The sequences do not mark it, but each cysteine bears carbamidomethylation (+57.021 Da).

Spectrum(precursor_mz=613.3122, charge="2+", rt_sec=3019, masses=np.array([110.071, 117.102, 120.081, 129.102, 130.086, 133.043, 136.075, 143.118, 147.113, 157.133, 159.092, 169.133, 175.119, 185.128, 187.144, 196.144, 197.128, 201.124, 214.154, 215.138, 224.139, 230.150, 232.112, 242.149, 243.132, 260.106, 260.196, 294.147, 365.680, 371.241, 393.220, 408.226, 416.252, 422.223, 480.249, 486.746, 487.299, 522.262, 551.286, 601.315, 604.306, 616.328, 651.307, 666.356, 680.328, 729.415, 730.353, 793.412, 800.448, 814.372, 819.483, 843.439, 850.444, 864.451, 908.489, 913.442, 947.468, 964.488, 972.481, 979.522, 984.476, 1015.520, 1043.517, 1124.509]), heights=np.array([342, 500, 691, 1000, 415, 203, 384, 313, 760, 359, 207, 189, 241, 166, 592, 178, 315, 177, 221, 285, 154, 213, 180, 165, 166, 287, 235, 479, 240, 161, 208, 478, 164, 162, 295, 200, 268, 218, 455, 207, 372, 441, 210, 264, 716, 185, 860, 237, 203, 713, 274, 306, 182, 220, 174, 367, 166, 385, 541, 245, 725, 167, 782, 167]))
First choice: QLAVYEEFAR (confidence 99%)
Modifications: none
Formula: C56H84N14O17
Calculated mass: 1224.6139 Da
Precursor error: -3.3 ppm
Cleavages seen: 7 of 9
Measured neutral mass: 1224.610 Da
Order not shown by the fragments: Q1-L2, F8-A9
Labelled peaks: 120.081 = immonium F; 136.075 = immonium Y; 175.119 = y1; 214.154 = a2; 224.139 = b2-H2O; 242.149 = b2; 393.220 = y3; 522.262 = y4; 604.306 = p-H2O^2; 651.307 = y5; 814.372 = y6; 913.442 = y7; 984.476 = y8
Probably mixed in: TIRPM(ox)DIEAIEASVM(ox)K/3 at m/z 612.64, with 147.113 = y1; 215.138 = b2; 294.147 = y2; 371.241 = b3; 480.249 = y4; 551.286 = y5; 680.328 = y6; 730.353 = b6; 793.412 = y7; 843.439 = b7; 864.451 = y8; 972.481 = b8; 1043.517 = b9

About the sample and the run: Species in the dataset: Homo sapiens and Mus musculus. Sample conditions: strain: C57BL/6; material: cerebellum; genotype: wild type; extract: whole tissue lysate (8 M urea); method: Orbitrap Exploris 480. The proteins underwent trypsin digestion. Fragmentation mode: HCD.